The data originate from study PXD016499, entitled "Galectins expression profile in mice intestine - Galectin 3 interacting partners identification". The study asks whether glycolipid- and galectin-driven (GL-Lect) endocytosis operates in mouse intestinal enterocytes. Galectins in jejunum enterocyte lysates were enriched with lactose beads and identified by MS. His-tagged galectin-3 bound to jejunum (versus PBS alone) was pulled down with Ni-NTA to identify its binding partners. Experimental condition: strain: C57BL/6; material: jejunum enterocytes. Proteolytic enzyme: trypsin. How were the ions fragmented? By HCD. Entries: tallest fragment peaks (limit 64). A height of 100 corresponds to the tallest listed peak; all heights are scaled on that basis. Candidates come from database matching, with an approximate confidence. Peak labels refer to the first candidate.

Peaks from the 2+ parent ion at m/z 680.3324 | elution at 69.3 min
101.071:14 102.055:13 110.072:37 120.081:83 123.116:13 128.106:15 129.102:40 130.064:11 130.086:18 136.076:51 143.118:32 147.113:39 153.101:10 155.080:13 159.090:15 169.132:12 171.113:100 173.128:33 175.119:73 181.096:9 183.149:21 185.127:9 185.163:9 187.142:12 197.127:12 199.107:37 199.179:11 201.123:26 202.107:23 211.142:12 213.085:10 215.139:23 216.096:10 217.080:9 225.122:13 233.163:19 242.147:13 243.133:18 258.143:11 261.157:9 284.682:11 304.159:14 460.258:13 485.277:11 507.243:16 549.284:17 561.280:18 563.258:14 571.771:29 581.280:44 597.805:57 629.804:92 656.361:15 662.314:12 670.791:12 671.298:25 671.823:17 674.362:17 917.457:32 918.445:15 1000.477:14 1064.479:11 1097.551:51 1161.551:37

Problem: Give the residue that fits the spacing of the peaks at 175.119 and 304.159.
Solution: gap=129.040; residue=glutamate (E); residue mass=129.043

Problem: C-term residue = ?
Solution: R, that is, arginine.

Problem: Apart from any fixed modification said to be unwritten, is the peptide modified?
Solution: Yes. Modification entry: oxidation on M4.

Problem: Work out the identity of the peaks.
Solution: 175.119 y1 +R; 304.159 y2 +E; 561.280 y4 +AW; 674.362 y5 +L; 917.457 y7 +GW; 1161.551 y9 +PM[Oxidation]; 581.280 y9 2+; 629.804 y10 2+ +P; 199.107 b2 +TP; 1097.551 y9-CH4SO; 597.805 y10-CH4SO 2+; 181.096 b2-H2O; 171.113 a2; 671.823 prec-NH3 2+; 102.055 immonium E; 159.090 immonium W

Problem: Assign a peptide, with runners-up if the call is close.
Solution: TPPM[Oxidation]GWLAWER (99%)